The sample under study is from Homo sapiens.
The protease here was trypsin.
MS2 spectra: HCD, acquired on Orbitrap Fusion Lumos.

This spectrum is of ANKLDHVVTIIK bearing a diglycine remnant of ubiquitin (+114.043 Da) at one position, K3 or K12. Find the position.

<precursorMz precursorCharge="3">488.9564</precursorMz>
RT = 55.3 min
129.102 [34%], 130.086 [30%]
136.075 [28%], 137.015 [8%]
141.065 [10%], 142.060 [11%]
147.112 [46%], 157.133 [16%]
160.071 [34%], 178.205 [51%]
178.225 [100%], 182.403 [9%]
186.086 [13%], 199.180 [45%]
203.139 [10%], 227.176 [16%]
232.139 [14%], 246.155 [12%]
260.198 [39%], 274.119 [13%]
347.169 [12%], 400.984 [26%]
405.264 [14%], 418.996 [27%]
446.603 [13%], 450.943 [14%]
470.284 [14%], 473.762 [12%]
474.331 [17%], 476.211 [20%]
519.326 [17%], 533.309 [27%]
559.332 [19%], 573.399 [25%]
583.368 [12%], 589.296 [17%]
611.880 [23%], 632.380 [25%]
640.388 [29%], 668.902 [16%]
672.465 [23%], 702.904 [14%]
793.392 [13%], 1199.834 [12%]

Site: K3. Peptide: ANK[GG]LDHVVTIIK. The modification must be on K3, not on K12, to fit y1 at 147.112, y2 at 260.198 and y5 at 573.399.

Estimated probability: 0.99
Annotation:
147.11  y1
260.20  y2
129.10  y1-H2O
130.09  y1-NH3
640.39  y10++
573.40  y5
672.47  y6
474.33  y4
519.33  y9++
405.26  y7++
186.09  b2
793.39  b6